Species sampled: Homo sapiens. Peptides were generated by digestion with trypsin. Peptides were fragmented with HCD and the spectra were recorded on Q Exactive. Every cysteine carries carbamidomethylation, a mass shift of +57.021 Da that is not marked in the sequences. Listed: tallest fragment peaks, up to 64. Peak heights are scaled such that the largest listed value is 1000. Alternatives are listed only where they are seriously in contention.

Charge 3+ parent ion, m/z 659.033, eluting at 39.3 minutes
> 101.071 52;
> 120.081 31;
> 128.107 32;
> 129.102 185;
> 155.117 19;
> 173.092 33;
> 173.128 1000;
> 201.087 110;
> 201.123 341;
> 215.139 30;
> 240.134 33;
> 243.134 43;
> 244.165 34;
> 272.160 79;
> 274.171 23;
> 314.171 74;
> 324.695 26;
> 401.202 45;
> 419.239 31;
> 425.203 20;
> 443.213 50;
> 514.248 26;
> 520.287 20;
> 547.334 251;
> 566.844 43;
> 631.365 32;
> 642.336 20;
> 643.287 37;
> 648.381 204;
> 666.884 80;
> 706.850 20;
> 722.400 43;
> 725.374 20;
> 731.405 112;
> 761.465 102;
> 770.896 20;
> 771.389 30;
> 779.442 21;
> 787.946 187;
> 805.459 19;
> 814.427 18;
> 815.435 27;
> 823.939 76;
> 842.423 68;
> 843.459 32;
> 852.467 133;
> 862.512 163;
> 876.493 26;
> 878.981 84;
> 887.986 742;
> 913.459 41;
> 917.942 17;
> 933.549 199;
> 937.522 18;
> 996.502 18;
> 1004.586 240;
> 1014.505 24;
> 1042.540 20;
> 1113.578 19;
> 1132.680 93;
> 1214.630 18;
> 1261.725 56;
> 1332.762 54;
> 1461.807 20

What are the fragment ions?
- F immonium, 120.08
- y1-H2O, 129.10
- int(AT), 173.09
- a2, 173.13
- int(AE), 201.09
- b2, 201.12
- int(TI), 215.14
- int(EL), 243.13
- a3, 244.17
- b3, 272.16
- y4++, 274.17
- int(AEL), 314.17
- y5++, 324.70
- b4, 401.20
- int(AELE), 443.21
- y4, 547.33
- y10++, 566.84
- y11++, 631.37
- y5, 648.38
- y12++, 666.88
- y13-H2O++, 722.40
- y13++, 731.41
- y6, 761.47
- y14++, 787.95
- y15-H2O++, 843.46
- y15++, 852.47
- y7, 862.51
- y16-H2O++, 878.98
- y16++, 887.99
- y8, 933.55
- y17++, 937.52
- y9, 1004.59
- b10, 1042.54
- b11, 1113.58
- y10, 1132.68
- b12, 1214.63
- y11, 1261.73
- y12, 1332.76
- y13, 1461.81

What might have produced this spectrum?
{"TVAELEAEKAATITPFRK": 0.99}

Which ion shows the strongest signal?
You are looking at a2 at m/z 173.128, which corresponds to the first 2 residues (TV), charge 1+, minus CO.

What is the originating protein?
NAD(P) transhydrogenase, mitochondrial (NNT, Q13423), residues 454 to 471.

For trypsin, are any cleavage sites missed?
It contains 2, located after K9 and R17.

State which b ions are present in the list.
b2, b3, b4, b10, b11 and b12.